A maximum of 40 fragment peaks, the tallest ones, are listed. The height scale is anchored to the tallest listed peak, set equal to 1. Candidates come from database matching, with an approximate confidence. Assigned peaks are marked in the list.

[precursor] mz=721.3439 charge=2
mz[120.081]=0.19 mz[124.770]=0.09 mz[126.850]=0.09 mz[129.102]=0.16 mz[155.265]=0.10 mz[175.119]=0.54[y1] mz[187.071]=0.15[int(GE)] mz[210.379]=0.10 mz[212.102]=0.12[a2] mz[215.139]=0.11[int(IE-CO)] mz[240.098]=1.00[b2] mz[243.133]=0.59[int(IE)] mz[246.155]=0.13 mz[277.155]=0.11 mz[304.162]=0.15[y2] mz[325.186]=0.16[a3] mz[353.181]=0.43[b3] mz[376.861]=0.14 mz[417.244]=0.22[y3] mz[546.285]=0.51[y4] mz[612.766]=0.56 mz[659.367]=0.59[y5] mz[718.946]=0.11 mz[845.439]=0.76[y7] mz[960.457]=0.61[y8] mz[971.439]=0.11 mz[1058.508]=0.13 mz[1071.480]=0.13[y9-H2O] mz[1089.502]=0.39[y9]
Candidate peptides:
* [Gln->pyro-Glu]-QQIEDGEIEIER: high
PTMs: cyclisation to pyroglutamate on the N-terminus | Species: Homo sapiens | Residues whose order the peaks leave open: Q1-Q2, G6-E7

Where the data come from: Sample from Homo sapiens. Sample conditions: run type: fraction series; material: post-mortem brain tissue; clinical group: dementia; fraction: ERLIC fraction 20. Protease for the digest: trypsin. Peptide fragmentation: HCD.